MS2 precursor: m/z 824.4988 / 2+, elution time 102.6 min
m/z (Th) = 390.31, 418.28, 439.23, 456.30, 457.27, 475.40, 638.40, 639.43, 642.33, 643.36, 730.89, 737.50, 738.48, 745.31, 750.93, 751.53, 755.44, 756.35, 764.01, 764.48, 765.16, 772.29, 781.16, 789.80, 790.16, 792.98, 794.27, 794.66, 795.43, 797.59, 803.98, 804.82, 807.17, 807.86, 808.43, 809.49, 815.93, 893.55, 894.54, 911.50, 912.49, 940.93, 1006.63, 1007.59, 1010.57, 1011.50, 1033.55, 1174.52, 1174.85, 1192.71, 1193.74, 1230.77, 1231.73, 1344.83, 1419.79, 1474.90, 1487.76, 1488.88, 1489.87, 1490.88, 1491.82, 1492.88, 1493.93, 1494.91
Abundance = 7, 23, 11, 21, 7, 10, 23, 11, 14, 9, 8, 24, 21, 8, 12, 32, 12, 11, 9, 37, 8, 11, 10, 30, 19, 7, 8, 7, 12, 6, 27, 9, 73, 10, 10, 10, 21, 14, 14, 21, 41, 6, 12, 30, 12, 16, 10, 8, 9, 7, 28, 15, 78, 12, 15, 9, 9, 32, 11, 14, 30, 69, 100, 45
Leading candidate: [TMTpro]-LGYVGVLWPAIR
Probability: 99%
Modifications: a TMTpro tag on the N-terminus
Matched intensity: 19%
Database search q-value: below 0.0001
Protein's organism: Streptomyces formicae
Fragment matches:
b4: 737.50
b3: 638.40
b1: 418.28
y8: 911.50
y4: 456.30
y11: 1230.77
y5: 642.33
b6: 893.55
b7: 1006.63
y9: 1010.57
y6: 755.44
b3 isotope: 639.43
y4-NH3: 439.23
b2: 475.40
b5: 794.66
b8: 1192.71
a1: 390.31

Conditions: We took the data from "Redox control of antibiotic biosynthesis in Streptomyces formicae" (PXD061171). The sample comes from Streptomyces formicae. Sample details: material: whole-cell biomass; medium: SFM agar; time: 5 days growth. The proteins had been digested by trypsin. Instrument: Orbitrap Eclipse (fragmentation by CID). Fragment tolerance: 0.5 m/z.